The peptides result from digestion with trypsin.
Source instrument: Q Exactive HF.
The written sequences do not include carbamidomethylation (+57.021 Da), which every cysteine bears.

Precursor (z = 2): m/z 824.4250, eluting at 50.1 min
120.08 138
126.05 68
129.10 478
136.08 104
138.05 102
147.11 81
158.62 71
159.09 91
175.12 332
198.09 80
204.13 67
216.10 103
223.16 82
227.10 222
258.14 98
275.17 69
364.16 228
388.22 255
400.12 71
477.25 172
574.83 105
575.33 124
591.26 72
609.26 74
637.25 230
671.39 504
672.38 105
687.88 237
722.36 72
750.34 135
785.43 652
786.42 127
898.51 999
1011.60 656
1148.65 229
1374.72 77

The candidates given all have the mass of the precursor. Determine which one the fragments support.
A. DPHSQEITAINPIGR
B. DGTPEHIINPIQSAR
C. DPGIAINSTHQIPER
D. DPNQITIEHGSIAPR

Answer: B

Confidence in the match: near certain, 99%
Matched peaks:
m/z 175.12: y1
m/z 671.39: y6
m/z 785.43: y7
m/z 898.51: y8
m/z 1011.60: y9
m/z 1148.65: y10
m/z 574.83: y10(2+)
m/z 687.88: y12(2+)
m/z 637.25: b6
m/z 750.34: b7
m/z 609.26: a6
m/z 198.09: int. QS-18
m/z 216.10: int. QS
m/z 227.10: int. PE
m/z 364.16: int. PEH
m/z 575.33: y10(2+)+i